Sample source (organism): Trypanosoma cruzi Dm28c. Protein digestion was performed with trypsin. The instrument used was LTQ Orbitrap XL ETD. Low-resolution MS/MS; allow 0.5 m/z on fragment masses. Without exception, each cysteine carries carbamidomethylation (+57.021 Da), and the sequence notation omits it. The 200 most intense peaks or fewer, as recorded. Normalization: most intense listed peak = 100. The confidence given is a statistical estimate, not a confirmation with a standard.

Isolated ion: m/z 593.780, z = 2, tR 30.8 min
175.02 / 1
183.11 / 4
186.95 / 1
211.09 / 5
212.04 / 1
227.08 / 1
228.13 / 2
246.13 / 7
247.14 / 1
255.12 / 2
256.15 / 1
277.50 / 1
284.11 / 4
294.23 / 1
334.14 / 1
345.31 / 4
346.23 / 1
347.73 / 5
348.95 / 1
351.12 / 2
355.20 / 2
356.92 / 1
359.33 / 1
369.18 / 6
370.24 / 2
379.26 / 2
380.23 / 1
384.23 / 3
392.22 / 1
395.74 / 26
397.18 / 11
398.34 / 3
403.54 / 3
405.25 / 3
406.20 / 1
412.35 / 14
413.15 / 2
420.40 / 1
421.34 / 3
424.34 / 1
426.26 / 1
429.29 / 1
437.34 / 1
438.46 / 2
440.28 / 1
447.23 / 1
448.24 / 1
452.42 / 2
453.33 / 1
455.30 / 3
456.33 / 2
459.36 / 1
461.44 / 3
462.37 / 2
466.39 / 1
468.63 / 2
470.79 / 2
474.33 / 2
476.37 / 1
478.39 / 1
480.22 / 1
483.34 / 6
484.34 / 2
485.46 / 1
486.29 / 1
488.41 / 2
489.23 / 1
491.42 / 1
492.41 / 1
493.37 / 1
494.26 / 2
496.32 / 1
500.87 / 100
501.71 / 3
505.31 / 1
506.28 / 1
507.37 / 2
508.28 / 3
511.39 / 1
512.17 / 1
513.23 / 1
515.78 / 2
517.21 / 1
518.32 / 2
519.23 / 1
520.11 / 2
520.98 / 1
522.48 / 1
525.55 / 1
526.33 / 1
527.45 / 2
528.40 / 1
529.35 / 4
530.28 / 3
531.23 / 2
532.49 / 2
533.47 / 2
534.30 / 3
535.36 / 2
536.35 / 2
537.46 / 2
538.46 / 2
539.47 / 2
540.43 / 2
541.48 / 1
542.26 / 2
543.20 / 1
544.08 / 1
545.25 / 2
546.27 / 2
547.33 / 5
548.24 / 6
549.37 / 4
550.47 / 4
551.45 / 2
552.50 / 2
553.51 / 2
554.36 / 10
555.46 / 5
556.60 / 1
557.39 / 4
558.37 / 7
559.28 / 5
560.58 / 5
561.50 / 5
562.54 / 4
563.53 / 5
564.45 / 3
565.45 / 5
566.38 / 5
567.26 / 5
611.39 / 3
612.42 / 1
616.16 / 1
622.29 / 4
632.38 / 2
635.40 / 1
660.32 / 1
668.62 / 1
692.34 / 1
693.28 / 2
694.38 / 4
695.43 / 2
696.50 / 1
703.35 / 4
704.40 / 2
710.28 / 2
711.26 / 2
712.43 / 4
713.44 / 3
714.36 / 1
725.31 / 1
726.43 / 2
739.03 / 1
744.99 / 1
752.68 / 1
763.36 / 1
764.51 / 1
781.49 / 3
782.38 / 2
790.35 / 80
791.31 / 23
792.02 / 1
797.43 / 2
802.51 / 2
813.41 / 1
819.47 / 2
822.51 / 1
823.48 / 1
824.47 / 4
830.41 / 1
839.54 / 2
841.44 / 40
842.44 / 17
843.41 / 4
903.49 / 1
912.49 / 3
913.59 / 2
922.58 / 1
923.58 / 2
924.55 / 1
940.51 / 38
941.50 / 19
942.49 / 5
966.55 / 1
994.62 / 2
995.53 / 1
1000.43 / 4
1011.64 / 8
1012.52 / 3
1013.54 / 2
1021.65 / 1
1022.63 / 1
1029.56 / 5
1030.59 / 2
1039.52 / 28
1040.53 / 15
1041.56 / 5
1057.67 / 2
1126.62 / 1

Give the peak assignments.
y4: 508.28
y5: 622.29
y6: 693.28
y7: 790.35
y7(2+): 395.74
y9: 1000.43
y9(2+): 500.87
b3: 284.11
b4: 397.18
b4-H2O: 379.26
b6-H2O: 547.33
a4: 369.18
b4 M+1: 398.34
y7 M+1: 791.31

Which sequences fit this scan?
GEPLPANAM(ox)DR (99%)

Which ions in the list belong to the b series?
b3 and b4.

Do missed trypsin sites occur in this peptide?
None were missed.

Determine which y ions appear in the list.
y4, y5, y6, y7 and y9.